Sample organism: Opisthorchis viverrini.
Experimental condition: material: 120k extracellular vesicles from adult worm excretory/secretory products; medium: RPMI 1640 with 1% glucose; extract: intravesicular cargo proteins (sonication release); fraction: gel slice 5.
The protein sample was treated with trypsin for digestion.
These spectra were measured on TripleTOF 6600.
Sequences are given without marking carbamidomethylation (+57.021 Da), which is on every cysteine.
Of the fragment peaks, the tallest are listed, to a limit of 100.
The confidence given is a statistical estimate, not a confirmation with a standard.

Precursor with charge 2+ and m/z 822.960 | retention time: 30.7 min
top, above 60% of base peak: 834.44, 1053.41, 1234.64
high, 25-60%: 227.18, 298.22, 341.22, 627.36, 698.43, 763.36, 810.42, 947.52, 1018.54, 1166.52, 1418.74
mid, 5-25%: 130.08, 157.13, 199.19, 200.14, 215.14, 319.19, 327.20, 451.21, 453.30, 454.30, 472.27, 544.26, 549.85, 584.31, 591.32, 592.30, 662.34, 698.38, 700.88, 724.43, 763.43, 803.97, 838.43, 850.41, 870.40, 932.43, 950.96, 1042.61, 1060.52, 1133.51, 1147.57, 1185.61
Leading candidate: LLAISEALATAGSQATK
How sure: very high, 99%
Elemental formula: C71H125N19O25 | Calculated mass: 1643.9094 Da | Explained intensity: 42% | Bond coverage: 10 of 16
Marked peaks:
m/z 319.19: y_3
m/z 591.32: y_6
m/z 662.34: y_7
m/z 834.44: y_9
m/z 947.52: y_10
m/z 1018.54: y_11
m/z 1147.57: y_12
m/z 1234.64: y_13
m/z 1418.74: y_15
m/z 227.18: b_2
m/z 298.22: b_3
m/z 627.36: b_6
m/z 698.43: b_7
m/z 700.88: y_15-H2O++